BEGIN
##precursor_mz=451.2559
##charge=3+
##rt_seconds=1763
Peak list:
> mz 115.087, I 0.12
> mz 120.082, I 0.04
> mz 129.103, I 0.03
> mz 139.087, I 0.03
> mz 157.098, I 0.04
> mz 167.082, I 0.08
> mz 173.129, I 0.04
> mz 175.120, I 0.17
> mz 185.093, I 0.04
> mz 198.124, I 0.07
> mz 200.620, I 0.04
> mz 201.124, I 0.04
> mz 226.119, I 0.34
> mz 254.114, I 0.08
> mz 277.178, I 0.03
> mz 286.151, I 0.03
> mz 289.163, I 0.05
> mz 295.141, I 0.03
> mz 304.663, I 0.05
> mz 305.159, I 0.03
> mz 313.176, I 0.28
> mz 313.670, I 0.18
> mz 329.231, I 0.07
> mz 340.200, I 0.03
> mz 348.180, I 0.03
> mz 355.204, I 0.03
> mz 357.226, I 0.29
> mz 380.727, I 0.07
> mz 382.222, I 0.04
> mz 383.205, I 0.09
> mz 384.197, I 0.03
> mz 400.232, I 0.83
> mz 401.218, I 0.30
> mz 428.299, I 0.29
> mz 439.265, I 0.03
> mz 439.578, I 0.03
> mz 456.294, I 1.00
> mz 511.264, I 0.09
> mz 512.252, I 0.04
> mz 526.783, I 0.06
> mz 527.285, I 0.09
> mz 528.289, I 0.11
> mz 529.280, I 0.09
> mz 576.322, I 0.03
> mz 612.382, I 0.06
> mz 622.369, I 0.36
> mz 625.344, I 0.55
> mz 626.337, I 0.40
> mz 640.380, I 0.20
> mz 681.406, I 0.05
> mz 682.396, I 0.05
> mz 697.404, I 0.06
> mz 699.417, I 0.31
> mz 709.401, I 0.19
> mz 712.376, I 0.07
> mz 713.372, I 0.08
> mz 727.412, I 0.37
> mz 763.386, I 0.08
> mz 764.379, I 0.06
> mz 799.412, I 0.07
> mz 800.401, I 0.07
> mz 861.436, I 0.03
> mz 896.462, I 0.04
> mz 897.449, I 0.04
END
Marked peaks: y1 175.12, y3 400.23, y3^2 200.62, y4 528.29, y5 625.34, y5^2 313.18, y6 712.38, y7 799.41, y8 896.46, b3 357.23, b4 456.29, b5^2 277.18, b6 640.38, b7 727.41, y2-NH3 286.15, y3-H2O 382.22, y3-NH3 383.21, y4-NH3 511.26, y5-NH3^2 304.66, y6-NH3^2 348.18, b3-NH3 340.20, b4-NH3 439.27, b6-H2O 622.37, b7-H2O 709.40, b7-H2O^2 355.20, a3 329.23, a4 428.30, a6 612.38, a7 699.42, PS-CO internal 157.10, PS-H2O internal 167.08, SI-CO internal 173.13, PS internal 185.09, PQ-CO internal 198.12, SI internal 201.12, PQ internal 226.12
Putative peptide: RSIVPSSPQPQR (confidence 99%)
Elemental formula: C57H98N20O18
Precursor error: +6.7 ppm
Intensity explained: 74%
Source protein: Stromal interaction molecule 2 (STIM2, Q9P246)
Position in protein: 517-528
Taxon: Homo sapiens

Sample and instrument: Source organism: Homo sapiens. The proteins had been digested by trypsin. Ion dissociation was performed by HCD.